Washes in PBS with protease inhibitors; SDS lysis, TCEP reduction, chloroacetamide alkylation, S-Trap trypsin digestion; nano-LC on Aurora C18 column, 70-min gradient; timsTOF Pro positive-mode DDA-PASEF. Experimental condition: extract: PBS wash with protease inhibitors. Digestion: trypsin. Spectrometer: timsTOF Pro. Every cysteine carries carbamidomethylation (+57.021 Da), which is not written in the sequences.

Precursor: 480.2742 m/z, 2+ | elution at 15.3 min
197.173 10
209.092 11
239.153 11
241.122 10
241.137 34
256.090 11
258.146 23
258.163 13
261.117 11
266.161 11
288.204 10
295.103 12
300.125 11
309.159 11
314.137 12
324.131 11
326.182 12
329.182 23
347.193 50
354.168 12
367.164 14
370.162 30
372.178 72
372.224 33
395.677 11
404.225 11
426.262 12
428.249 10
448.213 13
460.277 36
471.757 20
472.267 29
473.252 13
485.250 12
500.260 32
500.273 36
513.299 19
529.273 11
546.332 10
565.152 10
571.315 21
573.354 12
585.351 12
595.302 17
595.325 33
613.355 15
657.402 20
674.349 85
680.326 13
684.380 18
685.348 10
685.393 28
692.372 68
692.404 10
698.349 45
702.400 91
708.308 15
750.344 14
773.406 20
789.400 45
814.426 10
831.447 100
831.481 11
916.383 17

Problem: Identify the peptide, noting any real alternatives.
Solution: KEEIIAEK
P(correct): 98%
Alternative assignments: -

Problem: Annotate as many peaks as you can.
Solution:
mz,ion
831.447,y7
702.400,y6
372.178,EEI internal
347.193,y3
460.277,y4
500.273,b4
370.162,b3-NH3
329.182,y3-H2O
258.146,b2
471.757,precursor-NH3++
684.380,b6
613.355,b5
354.168,EEI-H2O internal
573.354,y5
814.426,y7-NH3
241.122,b2-NH3

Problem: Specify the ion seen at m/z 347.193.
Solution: At m/z 347.193 the ion is y3, which denotes the last 3 residues (AEK), charge 1+.

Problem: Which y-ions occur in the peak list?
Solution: y3, y4, y5, y6 and y7.